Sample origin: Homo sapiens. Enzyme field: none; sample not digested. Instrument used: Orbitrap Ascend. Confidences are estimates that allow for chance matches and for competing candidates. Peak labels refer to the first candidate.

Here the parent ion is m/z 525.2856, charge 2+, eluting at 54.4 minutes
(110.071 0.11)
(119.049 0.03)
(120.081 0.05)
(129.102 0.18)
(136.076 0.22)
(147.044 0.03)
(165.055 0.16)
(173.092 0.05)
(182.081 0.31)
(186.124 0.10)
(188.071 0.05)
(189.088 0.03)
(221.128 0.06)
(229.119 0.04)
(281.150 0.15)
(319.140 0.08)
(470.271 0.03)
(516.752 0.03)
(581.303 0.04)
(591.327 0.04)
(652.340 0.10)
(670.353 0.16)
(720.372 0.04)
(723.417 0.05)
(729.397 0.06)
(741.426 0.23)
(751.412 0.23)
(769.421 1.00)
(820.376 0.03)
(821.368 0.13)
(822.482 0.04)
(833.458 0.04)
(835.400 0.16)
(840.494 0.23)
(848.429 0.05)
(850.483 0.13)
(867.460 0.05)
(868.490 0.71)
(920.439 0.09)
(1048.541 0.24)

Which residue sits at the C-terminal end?
That is tyrosine (Y).

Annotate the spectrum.
imm(Y)	136.076
a2	173.092
y1	182.081
y2	281.150
b4	470.271
b5-H2O	581.303
b6-H2O	652.340
b6	670.353
a7	741.426
b7-H2O	751.412
b7	769.421
a8	840.494
b8-H2O	850.483
b8	868.490

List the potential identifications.
1. EAIREAVVY, 0.99

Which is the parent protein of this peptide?
Pumilio homolog 3 (PUM3, Q15397), residues 349 to 357.

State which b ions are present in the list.
b4, b6, b7 and b8.

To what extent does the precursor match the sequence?
The theoretical value, m/z 525.2849, yields a relative error of +1.3 ppm.